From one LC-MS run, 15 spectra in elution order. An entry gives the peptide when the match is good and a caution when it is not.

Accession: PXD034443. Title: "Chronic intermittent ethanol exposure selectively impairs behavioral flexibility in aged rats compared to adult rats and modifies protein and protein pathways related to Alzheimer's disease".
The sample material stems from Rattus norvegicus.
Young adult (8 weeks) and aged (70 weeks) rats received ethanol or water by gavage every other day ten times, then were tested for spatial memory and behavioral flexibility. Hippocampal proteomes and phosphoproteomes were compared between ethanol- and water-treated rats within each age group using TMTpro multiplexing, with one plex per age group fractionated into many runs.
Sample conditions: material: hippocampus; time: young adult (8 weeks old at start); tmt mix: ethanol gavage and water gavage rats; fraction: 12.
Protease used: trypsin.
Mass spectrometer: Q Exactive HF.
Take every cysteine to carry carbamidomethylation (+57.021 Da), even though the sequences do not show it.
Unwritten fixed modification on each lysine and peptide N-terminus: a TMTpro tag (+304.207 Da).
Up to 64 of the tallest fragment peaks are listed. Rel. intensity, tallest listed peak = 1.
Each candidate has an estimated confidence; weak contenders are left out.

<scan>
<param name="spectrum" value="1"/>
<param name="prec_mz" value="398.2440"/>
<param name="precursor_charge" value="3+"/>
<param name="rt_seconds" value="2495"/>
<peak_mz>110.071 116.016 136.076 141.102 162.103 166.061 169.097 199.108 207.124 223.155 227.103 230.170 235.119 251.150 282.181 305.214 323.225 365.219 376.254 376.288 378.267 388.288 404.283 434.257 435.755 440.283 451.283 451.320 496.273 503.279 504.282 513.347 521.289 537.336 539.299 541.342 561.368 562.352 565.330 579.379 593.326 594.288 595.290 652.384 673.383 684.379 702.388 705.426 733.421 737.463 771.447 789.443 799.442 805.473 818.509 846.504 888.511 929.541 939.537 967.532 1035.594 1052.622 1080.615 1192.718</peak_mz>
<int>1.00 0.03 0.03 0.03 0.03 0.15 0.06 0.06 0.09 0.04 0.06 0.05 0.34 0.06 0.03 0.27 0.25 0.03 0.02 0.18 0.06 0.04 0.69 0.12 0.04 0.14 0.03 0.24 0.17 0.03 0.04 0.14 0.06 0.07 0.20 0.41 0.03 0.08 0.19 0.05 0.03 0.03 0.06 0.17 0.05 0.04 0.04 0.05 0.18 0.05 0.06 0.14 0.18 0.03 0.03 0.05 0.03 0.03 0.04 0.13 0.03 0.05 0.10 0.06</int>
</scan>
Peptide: none found

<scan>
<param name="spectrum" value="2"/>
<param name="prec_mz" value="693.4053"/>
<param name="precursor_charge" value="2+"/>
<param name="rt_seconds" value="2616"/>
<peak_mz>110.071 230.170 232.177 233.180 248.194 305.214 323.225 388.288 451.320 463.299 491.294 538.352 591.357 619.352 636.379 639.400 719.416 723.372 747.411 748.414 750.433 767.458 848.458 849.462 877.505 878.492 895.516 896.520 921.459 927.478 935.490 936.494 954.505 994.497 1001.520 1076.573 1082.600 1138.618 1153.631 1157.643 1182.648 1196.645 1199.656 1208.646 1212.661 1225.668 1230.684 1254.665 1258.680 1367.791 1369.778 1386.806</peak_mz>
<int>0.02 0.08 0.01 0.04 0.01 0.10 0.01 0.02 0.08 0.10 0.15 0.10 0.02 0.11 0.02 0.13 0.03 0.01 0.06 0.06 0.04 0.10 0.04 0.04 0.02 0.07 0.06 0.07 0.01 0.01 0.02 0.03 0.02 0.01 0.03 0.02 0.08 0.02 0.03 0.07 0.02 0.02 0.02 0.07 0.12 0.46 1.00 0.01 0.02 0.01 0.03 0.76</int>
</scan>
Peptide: no reliable match

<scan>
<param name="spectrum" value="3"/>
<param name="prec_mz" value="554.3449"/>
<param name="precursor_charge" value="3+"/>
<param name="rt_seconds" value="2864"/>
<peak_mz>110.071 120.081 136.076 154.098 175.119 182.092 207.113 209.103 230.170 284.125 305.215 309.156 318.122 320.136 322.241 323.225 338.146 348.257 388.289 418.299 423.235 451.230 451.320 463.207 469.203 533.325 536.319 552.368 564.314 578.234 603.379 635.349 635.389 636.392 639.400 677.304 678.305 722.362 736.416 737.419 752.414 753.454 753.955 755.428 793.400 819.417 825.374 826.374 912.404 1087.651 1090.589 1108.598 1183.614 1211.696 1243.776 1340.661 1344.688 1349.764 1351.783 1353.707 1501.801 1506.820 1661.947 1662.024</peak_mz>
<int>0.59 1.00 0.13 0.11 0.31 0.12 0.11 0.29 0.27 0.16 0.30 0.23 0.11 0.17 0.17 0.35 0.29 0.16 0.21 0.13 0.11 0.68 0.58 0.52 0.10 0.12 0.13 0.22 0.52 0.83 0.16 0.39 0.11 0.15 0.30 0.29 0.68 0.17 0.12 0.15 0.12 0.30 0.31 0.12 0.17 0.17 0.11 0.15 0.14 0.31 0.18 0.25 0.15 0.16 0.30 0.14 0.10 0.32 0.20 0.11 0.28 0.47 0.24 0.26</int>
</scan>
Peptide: not identified

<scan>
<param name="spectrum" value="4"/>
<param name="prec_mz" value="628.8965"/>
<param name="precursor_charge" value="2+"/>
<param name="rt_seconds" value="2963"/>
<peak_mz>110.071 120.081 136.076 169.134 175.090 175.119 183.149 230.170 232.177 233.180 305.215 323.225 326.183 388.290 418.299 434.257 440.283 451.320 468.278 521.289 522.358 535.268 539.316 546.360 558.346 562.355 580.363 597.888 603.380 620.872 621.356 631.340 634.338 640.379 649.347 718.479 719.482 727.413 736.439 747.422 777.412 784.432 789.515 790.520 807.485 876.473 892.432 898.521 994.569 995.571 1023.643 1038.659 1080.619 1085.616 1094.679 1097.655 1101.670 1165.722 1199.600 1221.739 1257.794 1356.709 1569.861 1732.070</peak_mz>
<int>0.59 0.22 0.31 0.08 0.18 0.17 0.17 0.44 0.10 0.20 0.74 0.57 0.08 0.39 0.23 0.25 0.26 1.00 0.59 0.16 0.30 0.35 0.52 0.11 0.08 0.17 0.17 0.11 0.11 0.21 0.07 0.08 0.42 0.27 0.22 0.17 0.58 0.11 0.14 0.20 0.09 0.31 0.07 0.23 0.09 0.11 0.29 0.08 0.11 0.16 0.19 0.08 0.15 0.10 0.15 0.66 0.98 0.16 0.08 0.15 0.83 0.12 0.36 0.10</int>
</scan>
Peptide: no confident match

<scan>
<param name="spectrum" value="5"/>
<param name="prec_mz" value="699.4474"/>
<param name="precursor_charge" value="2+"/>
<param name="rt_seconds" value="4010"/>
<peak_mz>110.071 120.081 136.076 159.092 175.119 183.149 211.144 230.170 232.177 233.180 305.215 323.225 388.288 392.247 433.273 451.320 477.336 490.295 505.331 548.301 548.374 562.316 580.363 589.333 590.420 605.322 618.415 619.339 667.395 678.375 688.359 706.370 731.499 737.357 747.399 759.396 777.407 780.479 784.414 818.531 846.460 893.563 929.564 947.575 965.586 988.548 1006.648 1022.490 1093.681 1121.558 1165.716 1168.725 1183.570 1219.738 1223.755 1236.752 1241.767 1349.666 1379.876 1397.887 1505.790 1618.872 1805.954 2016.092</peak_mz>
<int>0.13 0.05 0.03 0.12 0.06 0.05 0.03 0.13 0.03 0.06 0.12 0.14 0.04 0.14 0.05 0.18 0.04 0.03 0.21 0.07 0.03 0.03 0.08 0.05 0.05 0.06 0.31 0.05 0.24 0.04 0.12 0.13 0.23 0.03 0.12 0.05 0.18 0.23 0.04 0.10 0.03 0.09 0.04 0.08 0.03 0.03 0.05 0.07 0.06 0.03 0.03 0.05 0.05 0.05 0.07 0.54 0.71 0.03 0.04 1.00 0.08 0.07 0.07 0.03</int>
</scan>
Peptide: SLILSEK
Estimated confidence: 0.90
Other contenders: -
Explained intensity: 45%
Backbone bonds with an ion: 6 of 6
Source protein: Diaphanous-related formin 2 (Diaph2, A0A8I5ZUN2)
Location: 100-106
Fragment annotation:
1397.89  precursor
618.42  b3
667.40  y3
731.50  b4
780.48  y4
505.33  b2
451.32  y1
392.25  b1
305.22  intact tag
818.53  b5
893.56  y5
947.58  b6
580.36  y2
590.42  a3
1006.65  y6
929.56  b6-H2O
477.34  a2

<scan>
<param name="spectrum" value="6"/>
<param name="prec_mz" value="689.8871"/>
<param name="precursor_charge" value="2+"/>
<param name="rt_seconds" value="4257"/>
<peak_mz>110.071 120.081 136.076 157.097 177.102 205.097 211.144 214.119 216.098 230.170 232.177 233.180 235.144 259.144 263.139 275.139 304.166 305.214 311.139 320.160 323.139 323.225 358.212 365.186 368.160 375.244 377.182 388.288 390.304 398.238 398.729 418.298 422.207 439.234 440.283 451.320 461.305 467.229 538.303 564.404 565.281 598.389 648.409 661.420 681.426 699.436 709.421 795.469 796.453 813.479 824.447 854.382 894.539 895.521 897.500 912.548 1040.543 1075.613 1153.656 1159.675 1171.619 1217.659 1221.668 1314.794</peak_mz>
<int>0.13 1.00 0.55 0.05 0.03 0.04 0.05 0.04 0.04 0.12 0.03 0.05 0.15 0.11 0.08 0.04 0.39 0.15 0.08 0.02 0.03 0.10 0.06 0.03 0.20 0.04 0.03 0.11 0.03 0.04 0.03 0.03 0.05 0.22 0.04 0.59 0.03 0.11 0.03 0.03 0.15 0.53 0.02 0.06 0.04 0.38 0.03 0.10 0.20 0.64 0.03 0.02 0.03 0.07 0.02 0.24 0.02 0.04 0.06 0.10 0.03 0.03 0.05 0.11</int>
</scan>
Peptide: none found

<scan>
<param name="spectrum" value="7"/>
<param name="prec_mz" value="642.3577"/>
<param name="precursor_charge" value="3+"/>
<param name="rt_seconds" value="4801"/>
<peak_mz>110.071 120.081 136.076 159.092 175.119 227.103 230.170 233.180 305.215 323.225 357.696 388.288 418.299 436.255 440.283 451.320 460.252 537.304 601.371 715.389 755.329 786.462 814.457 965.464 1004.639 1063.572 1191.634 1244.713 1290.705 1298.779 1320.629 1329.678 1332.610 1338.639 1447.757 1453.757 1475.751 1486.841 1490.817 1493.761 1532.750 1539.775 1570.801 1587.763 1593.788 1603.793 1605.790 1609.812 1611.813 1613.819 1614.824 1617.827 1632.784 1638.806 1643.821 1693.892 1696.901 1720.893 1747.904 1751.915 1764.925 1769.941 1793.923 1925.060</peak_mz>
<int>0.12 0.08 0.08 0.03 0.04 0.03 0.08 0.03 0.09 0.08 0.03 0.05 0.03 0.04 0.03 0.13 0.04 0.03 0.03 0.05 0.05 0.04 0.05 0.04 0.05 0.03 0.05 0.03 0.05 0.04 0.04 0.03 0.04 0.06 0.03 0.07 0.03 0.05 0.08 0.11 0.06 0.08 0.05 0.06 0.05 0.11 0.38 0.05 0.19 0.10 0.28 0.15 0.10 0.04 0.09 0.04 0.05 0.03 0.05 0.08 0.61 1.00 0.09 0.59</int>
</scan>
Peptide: not identified

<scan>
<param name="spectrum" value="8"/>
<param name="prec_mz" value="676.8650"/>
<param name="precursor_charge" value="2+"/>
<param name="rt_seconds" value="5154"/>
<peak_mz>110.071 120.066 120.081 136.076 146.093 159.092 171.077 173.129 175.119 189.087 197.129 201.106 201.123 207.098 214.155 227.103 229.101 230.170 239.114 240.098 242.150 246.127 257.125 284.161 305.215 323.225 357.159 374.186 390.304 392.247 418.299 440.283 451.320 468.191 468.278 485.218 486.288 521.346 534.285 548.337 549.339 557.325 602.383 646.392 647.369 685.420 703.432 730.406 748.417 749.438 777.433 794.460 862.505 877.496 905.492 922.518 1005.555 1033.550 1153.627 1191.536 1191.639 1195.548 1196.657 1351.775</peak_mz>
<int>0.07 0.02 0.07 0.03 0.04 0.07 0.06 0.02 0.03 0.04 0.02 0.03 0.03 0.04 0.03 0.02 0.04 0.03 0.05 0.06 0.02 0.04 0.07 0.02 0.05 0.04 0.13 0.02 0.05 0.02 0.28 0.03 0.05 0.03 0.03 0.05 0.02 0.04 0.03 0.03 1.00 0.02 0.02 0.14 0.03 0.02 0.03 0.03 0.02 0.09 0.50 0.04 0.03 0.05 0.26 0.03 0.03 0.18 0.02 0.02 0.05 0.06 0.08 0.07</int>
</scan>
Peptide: no reliable match

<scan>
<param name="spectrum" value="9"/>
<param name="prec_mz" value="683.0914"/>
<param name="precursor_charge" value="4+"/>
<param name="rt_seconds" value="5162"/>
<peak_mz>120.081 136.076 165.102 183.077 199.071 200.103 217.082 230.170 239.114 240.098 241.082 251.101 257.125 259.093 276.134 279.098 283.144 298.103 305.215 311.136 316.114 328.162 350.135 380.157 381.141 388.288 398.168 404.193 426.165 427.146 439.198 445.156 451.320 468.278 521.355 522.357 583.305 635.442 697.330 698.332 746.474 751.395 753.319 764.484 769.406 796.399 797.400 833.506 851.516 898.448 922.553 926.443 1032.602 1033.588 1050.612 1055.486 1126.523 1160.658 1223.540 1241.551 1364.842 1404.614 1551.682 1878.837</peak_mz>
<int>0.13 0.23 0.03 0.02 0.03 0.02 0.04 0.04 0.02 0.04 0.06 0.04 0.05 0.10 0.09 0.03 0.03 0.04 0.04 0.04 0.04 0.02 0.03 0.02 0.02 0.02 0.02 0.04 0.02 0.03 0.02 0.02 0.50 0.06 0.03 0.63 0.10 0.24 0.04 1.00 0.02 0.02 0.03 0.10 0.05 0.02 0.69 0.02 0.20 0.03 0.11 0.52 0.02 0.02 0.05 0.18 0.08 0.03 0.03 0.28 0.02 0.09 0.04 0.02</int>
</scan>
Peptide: no reliable match

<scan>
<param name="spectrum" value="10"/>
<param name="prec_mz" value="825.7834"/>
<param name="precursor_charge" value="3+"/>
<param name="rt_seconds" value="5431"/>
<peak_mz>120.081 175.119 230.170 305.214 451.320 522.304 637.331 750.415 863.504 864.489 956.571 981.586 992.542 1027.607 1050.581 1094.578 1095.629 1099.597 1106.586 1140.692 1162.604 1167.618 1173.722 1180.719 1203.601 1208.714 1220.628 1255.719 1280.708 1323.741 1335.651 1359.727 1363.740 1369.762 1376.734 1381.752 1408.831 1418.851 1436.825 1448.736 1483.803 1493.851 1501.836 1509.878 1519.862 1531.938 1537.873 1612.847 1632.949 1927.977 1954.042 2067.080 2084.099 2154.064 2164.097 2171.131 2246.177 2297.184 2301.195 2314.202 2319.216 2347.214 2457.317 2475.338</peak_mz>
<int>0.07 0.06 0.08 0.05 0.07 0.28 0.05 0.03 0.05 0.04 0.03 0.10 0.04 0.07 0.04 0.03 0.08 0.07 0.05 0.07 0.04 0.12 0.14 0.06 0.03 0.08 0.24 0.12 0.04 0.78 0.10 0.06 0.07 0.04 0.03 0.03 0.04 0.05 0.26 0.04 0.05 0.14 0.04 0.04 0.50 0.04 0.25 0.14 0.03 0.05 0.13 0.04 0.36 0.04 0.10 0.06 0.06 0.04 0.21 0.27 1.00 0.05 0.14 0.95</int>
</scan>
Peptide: unknown

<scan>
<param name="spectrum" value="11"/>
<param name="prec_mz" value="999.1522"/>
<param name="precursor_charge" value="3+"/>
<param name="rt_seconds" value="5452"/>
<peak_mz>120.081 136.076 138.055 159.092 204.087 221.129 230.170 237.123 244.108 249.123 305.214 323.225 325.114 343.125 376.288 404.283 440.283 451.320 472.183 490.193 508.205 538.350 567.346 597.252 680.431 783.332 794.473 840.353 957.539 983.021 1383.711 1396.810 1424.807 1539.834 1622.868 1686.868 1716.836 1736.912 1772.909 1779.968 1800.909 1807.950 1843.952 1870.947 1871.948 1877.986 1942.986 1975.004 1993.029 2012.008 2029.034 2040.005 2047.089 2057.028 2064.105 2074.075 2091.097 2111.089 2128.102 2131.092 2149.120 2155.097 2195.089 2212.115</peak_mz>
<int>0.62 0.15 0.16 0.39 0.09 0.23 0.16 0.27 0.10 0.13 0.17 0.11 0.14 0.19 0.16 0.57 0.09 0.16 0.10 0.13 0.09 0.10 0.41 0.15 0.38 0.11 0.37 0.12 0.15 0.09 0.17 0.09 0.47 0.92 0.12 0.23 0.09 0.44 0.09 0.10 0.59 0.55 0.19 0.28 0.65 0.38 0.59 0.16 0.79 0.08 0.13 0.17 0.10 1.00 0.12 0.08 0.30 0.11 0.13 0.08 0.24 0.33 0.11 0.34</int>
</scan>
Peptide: none found

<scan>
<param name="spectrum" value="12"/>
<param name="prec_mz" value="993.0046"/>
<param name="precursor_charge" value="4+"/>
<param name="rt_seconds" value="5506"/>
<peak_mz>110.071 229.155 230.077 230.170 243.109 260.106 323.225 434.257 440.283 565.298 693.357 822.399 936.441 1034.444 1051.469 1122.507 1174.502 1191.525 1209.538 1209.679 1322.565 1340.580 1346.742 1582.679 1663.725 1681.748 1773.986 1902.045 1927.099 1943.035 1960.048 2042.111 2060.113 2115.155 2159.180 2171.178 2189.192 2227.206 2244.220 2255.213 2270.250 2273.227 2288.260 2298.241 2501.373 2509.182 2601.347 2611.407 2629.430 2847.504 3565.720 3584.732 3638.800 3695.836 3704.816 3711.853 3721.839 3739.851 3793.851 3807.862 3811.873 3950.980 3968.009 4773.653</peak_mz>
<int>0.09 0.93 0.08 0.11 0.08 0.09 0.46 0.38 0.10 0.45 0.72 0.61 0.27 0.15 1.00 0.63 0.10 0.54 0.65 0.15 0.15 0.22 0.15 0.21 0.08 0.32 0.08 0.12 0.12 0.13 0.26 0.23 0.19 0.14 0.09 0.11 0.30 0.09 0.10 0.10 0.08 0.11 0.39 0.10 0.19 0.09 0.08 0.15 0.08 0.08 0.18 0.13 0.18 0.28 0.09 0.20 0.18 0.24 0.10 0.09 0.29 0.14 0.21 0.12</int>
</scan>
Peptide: no confident match

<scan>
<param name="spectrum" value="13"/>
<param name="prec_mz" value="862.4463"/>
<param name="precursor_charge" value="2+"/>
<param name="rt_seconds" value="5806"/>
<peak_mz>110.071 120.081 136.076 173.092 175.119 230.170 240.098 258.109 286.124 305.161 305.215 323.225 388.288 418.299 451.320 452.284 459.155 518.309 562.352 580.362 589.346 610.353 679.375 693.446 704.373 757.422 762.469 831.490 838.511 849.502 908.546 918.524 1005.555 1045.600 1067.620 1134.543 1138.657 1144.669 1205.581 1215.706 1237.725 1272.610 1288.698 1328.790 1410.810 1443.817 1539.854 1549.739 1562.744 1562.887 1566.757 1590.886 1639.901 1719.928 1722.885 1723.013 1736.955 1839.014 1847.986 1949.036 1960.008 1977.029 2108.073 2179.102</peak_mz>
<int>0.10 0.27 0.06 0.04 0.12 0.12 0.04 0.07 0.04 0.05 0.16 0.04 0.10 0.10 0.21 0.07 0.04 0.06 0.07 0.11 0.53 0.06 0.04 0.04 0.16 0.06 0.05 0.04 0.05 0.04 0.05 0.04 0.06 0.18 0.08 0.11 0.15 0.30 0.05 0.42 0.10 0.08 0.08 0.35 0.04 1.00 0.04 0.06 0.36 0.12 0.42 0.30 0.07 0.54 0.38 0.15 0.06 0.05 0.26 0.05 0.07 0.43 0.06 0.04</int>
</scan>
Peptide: unassigned

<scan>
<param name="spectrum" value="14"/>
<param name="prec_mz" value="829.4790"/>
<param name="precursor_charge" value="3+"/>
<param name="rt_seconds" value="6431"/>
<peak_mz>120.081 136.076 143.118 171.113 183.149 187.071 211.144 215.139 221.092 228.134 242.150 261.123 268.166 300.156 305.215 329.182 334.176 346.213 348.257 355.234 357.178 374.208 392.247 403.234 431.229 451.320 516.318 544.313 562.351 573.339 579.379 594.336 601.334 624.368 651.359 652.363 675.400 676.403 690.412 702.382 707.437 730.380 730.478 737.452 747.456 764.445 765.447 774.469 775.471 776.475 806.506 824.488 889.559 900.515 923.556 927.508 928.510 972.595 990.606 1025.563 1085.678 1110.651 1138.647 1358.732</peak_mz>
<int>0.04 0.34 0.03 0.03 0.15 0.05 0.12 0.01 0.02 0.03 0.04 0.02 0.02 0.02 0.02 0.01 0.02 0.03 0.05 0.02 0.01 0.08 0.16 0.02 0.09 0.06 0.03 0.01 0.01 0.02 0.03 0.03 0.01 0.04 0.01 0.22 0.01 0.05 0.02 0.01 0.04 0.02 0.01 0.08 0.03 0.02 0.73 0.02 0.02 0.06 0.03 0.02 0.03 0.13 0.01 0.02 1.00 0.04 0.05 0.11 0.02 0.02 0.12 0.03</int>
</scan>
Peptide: unknown

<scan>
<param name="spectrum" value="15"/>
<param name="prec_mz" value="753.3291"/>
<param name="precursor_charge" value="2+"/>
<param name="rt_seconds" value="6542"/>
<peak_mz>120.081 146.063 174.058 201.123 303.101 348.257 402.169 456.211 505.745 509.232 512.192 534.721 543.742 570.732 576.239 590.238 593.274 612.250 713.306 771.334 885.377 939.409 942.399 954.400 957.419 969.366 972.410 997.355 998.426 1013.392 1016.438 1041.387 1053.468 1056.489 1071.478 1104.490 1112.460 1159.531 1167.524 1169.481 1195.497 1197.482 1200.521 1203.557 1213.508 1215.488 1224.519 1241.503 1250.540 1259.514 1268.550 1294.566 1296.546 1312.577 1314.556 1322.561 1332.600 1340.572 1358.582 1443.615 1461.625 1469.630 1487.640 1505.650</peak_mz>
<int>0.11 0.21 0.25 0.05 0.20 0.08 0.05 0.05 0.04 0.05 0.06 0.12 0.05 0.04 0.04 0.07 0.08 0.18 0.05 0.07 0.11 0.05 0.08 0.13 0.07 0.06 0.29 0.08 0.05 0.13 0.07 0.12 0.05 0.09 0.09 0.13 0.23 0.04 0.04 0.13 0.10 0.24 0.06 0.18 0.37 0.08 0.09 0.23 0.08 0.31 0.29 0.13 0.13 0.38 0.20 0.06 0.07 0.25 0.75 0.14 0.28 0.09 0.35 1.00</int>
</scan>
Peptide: none found